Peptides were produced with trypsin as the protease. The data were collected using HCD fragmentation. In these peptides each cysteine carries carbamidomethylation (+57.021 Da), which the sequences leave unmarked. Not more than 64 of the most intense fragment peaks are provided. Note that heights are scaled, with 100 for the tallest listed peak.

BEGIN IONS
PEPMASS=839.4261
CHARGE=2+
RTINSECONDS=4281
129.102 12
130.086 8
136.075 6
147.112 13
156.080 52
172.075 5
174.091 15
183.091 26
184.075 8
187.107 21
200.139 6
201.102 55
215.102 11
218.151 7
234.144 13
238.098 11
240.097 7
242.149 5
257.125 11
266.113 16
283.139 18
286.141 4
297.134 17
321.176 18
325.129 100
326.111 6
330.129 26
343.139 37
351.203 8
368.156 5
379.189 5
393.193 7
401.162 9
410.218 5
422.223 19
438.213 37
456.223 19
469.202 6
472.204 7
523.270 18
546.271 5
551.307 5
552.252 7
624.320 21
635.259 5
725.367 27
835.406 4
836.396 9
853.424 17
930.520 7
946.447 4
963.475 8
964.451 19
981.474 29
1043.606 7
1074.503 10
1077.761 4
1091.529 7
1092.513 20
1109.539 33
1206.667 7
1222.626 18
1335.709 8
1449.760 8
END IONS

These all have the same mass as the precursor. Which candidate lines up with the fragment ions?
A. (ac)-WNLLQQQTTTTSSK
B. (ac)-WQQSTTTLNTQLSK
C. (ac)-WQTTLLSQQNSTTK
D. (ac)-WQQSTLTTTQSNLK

(ac)-WNLLQQQTTTTSSK, option A. Matched b and y ions stand at 15 for A, 4 for B, 3 for C and 3 for D.

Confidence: confident
Annotated peaks:
y1-18 129.10
y1-17 130.09
y1 147.11
a1 201.10
y2 234.14
internal LQ 242.15
internal QQ 257.13
y3 321.18
b2-18 325.13
b2-17 326.11
b2 343.14
y4 422.22
b3-18 438.21
b3 456.22
y5 523.27
y10-18^2+ 546.27
y6 624.32
y7 725.37
y8-18 835.41
y8-17 836.40
y8 853.42
y9-18 963.48
y9-17 964.45
y9 981.47
y10-18 1091.53
y10-17 1092.51
y10 1109.54
y11 1222.63
y12 1335.71
y13 1449.76
Another precursor seems to contribute: DVDAAYLNKVELEAK [z=2] - b2 215.10, y2 218.15, b3 330.13, b5 472.20, y8 930.52, y9 1043.61, y10 1206.67